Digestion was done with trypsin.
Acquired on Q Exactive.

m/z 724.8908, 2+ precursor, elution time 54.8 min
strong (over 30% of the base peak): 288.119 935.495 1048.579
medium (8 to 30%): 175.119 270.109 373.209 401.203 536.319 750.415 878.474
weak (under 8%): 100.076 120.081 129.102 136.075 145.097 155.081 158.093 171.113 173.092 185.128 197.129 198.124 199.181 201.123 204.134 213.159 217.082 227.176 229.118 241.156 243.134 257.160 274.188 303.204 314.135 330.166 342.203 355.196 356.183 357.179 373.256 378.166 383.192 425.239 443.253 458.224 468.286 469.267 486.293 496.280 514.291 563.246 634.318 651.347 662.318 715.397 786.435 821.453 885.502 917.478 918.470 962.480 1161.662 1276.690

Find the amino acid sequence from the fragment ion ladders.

A precursor at m/z 724.8908 with charge 2+ means a neutral mass of 1447.767 Da.

y series (read from the C-terminus; start 19.018, water plus a proton):
y1 175.119: +156.101 = R
y2 274.188: +99.069 = V
y3 373.256: +99.068 = V
y4 536.319: +163.063 = Y
y5 651.347: +115.028 = D
y6 750.415: +99.068 = V
y7 821.453: +71.038 = A
y8 878.474: +57.021 = G
y9 935.495: +57.021 = G
y10 1048.579: +113.084 = L/I
y11 1161.662: +113.083 = L/I
y12 1276.690: +115.028 = D
Mass difference, last y ion to MH+: 172.08 = a mass that would fit A + T

b series | from N-terminus | start H+ (1.007):
b2 173.092: +172.085 = a mass that would fit A + T
b3 288.119: +115.027 = D
b4 401.203: +113.084 = L/I
b5 514.291: +113.088 = L/I

Sequence with mass gaps: <172.085>DLLGGAVDYVVR. L = Leu or Ile.

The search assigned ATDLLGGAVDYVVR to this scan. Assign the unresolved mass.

172.085 Da is AT, whose residues add up to 172.085.
Total: 1447.767 Da calculated, 1447.767 Da from the precursor.

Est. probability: 99%
Peaks accounted for: 935.495: y9, 288.119: b3, 1048.579: y10, 270.109: b3-H2O, 536.319: y4, 878.474: y8, 401.203: b4, 373.209: a4, 750.415: y6, 175.119: y1, 330.166: internal TDL, 155.081: b2-H2O, 201.123: internal DL-CO, 651.347: y5, 821.453: y7, 229.118: internal DL, 173.092: b2, 486.293: a5, 199.181: internal LL-CO, 274.188: y2, 1161.662: y11, 227.176: internal LL, 342.203: internal DLL, 383.192: b4-H2O, 1276.690: y12, 145.097: a2, 496.280: b5-H2O, 514.291: b5, 217.082: internal TD, 918.470: y9-NH3, 443.253: internal TDLL, 373.256: y3, 917.478: y9-H2O, 257.160: y2-NH3, 136.075: Imm-Y, 634.318: y5-NH3, 378.166: internal VDY, 171.113: internal LG, 158.093: y1-NH3
Further peaks fit a co-eluting peptide: KAETTLAAVLEQAEADEVVGK (3+, m/z 724.72): 204.134: y2, 303.204: y3, 715.397: b7, 786.435: b8, 885.502: b9